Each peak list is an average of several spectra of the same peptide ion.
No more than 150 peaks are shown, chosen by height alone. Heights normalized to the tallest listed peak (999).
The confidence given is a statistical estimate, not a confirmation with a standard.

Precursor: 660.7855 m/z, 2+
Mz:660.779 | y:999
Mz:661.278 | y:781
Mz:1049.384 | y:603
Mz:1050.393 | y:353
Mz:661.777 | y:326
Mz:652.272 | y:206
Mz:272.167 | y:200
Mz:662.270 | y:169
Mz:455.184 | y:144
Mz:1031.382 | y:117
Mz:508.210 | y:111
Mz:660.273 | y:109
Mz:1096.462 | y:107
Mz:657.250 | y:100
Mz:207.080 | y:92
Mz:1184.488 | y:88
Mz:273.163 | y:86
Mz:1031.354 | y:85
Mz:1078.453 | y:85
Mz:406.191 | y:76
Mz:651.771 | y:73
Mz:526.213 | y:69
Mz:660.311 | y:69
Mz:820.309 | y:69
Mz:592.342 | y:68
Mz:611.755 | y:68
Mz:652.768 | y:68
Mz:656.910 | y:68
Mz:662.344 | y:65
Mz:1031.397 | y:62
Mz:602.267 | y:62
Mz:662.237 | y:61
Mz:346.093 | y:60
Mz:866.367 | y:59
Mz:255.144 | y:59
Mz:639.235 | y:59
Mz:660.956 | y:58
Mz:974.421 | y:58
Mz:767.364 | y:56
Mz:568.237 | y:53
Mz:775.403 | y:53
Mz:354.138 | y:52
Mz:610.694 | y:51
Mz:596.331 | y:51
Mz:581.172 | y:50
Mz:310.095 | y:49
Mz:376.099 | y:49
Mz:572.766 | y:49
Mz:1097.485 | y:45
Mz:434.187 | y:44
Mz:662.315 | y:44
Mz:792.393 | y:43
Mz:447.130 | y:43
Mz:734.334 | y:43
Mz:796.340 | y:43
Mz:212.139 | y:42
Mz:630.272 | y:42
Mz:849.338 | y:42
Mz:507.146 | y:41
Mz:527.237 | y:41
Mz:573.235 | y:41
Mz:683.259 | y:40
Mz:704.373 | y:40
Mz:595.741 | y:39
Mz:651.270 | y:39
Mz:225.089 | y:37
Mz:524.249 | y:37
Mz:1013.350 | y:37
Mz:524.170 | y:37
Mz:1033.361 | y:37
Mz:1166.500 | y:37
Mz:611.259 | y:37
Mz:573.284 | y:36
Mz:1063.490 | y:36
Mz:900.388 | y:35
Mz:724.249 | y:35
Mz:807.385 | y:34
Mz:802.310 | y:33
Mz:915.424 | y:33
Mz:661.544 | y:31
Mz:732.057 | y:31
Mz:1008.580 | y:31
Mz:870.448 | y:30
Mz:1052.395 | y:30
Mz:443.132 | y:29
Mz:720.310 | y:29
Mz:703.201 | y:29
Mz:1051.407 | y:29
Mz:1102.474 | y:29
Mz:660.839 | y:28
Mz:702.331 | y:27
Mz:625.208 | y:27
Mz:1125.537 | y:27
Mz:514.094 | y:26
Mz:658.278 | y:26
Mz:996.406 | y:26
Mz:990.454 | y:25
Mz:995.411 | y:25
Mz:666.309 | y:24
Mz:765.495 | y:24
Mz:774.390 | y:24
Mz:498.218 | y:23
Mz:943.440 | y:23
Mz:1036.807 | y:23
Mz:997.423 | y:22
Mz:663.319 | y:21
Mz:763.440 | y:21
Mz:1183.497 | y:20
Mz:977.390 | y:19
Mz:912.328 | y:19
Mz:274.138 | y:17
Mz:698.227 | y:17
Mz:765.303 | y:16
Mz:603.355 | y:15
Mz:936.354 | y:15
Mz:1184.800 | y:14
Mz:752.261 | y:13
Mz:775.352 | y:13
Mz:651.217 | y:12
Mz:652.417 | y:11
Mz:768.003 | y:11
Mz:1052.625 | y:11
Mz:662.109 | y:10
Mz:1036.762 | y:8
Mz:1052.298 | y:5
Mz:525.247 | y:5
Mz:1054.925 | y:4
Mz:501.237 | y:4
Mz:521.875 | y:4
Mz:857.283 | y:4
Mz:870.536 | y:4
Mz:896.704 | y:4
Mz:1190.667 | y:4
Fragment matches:
207.080 → b_2-H2O
225.089 → b_2
255.144 → y_2-NH3
272.167 → y_2
455.184 → b_4
498.218 → y_8++
501.237 → y_4
508.210 → b_5-H2O
524.170 → internal MYND
526.213 → b_5
639.235 → b_6-H2O
651.771 → precursor-H2O++
652.272 → precursor-NH3++
652.768 → precursor-NH3++ iso1
657.250 → b_6
660.779 → precursor++
661.278 → precursor++ iso1
661.777 → precursor++ iso2
662.270 → precursor++ iso3
802.310 → b_7-H2O
820.309 → b_7
849.338 → y_7-NH3
866.367 → y_7
977.390 → y_8-H2O
995.411 → y_8
996.406 → y_8 iso1
997.423 → y_8 iso2
1031.382 → b_9-H2O
1049.384 → b_9
1050.393 → b_9 iso1
1051.407 → b_9 iso2
1052.395 → b_9 iso3
1078.453 → y_9-H2O
1096.462 → y_9
1166.500 → y_10-NH3
1183.497 → y_10
Matches:
1. HSTEAMYNDPR	confident
Modifications: none
Monoisotopic mass: 1319.5564 Da
Backbone bonds with an ion: 8 of 10

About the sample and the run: The sample comes from Zea mays. Spectra were acquired by CID fragmentation.